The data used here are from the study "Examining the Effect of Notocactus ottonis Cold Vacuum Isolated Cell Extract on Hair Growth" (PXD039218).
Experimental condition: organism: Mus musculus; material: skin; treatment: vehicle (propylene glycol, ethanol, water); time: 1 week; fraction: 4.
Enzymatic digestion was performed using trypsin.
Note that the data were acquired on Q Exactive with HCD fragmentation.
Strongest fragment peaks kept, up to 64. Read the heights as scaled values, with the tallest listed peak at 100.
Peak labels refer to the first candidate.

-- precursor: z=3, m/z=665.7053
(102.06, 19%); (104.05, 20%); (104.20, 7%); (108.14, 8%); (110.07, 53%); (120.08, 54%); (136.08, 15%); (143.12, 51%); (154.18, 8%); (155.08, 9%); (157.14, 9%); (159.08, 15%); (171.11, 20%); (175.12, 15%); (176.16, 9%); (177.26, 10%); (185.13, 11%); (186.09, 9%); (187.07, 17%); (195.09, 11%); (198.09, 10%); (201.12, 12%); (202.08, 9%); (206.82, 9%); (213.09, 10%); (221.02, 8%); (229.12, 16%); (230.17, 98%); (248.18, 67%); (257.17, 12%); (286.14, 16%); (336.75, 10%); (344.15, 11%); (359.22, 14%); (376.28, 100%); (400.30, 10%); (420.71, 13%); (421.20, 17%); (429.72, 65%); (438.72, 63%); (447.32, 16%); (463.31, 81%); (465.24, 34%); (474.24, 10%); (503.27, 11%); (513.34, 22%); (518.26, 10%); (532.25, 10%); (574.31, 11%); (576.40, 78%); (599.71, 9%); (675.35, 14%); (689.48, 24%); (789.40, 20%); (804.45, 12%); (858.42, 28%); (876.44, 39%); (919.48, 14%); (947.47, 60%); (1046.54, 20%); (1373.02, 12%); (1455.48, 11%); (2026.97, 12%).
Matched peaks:
immonium E	102.06
immonium M	104.05
intact tag	230.17
b1	359.22
y1	376.28
y2	463.31
b3	574.31
y3	576.40
y4	689.48
b5	789.40
b6-H2O	858.42
b6	876.44
a7	919.48
b7	947.47
b8	1046.54
Top candidate: (tmt)-ETNTNSAVEMILSK(tmt)
Reliability: high
Other contenders: none in contention
Modified residues: a TMT 6/10/11-plex tag on the N-terminus and a TMT 6/10/11-plex tag on K14 | Formula: C79[13C]8H149N19[15N]2O29S | Precursor mass error: +9.1 ppm | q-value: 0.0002 | Observed mass: 1994.094 Da